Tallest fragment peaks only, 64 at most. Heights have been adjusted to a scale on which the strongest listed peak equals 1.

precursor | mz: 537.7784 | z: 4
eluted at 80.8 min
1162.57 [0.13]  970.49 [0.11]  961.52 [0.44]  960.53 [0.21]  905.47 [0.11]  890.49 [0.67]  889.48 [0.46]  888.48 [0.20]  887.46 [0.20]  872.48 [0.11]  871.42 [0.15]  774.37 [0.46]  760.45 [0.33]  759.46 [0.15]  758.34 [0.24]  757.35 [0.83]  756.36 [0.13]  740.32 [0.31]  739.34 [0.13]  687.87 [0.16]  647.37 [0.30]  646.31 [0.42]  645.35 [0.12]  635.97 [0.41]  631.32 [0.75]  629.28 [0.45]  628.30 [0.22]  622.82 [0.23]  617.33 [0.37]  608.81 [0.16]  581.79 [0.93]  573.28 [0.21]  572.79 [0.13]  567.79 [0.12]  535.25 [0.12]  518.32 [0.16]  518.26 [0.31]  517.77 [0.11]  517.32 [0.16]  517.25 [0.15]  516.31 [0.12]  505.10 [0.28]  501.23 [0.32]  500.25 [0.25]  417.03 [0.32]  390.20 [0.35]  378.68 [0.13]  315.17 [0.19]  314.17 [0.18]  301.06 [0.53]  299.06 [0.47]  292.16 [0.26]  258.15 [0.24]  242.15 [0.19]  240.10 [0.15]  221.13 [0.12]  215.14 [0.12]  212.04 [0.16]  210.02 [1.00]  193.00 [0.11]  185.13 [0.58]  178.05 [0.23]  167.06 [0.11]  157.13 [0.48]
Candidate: YKNEKELQEVIQQQNEK (0.99)
Modifications: none
Explained intensity: 39%
Cleavages seen: 9 of 16
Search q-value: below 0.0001
Taxon: Homo sapiens
Observed mass: 2147.084 Da
Fragment annotation: b2 = 292.16 | y6-18^2+ = 378.68 | y3 = 390.20 | y4-18 = 500.25 | y4-17 = 501.23 | y4 = 518.26 | b4 = 535.25 | b9-18^2+ = 572.79 | b9-17^2+ = 573.28 | b9^2+ = 581.79 | b10-17^2+ = 622.82 | y5-18 = 628.30 | y5-17 = 629.28 | b10^2+ = 631.32 | y5 = 646.31 | b11^2+ = 687.87 | y6-18 = 756.36 | y6-17 = 757.35 | y6 = 774.37 | y7 = 887.46 | b7 = 905.47 | b9 = 1162.57

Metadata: The study's record names Homo sapiens and Mus musculus. The digestion used trypsin. Data acquired on Q Exactive.